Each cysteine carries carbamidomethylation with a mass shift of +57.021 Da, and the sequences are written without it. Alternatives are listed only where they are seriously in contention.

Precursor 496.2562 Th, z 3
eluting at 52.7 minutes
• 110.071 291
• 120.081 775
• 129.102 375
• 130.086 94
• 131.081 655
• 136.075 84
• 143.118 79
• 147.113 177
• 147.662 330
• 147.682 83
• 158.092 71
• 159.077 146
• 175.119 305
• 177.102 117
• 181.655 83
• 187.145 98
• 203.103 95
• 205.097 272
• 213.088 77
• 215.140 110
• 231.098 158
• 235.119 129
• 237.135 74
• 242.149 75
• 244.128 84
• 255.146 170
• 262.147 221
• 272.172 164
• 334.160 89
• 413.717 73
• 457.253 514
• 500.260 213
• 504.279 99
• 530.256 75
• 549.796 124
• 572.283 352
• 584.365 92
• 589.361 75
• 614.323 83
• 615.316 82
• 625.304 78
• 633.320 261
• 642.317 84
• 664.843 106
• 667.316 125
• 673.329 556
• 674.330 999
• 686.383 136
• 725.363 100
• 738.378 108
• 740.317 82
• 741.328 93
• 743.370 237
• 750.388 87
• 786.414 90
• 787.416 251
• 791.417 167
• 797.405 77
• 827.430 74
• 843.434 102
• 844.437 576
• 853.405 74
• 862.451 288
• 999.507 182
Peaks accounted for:
m/z 147.11: y1
m/z 589.36: y5
m/z 791.42: y7
m/z 862.45: y8
m/z 999.51: y9
m/z 500.26: y9^2
m/z 549.80: y10^2
m/z 614.32: y11^2
m/z 664.84: y12^2
m/z 159.08: b2
m/z 625.30: b6
m/z 129.10: y1-H2O
m/z 130.09: y1-NH3
m/z 244.13: y2-H2O
m/z 686.38: y6-H2O
m/z 844.44: y8-H2O
m/z 131.08: a2
m/z 110.07: Imm-H
Best candidate: SATEVHASDLTLDK
Match confidence: 0.90
Modifications: none
Elemental formula: C62H103N17O25
Calculated monoisotopic mass: 1485.7311 Da
Share of listed intensity explained: 32%
Bonds covered: 8 of 13
Source protein: Carboxylic acid reductase (car, Q50631)

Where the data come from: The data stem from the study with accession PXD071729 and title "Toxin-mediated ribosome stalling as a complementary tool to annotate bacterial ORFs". organism=Mycobacterium tuberculosis H37Rv. The protease used was trypsin. Mass spectrometer: Orbitrap Eclipse.